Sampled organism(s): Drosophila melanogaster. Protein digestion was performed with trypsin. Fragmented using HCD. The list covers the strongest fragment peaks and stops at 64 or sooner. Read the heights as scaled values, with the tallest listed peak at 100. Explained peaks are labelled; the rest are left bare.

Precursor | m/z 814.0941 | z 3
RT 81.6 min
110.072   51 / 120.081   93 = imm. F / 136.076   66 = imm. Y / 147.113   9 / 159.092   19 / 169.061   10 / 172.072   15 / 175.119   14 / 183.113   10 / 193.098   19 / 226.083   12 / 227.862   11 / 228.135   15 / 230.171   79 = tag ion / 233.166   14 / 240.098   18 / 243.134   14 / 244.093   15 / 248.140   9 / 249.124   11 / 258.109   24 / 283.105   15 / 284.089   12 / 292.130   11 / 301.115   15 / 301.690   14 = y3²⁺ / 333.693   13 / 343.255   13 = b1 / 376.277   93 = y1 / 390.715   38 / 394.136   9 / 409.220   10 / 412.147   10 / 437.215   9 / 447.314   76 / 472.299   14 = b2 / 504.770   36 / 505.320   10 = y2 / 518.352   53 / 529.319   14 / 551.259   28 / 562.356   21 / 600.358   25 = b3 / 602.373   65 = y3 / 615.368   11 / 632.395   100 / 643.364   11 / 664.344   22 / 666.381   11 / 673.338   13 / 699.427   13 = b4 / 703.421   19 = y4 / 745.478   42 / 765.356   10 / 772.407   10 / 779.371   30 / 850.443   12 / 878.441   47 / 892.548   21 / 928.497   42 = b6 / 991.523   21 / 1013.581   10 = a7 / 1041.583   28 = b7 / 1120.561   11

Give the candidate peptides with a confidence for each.
[TMT6plex]-LEQVDNLYQEFETPEK[TMT6plex]
Estimated probability: 0.99
Next best: n/a

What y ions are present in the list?
y1, y2, y3 and y4.

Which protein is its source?
Nucleolar protein 58 (nop5, Q9VM69), residues 22 to 37 (not unique: other genes encoding it, 1).

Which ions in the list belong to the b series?
b1, b2, b3, b4, b6 and b7.

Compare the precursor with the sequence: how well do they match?
Theoretical m/z = 814.0931, thus error = +1.2 ppm.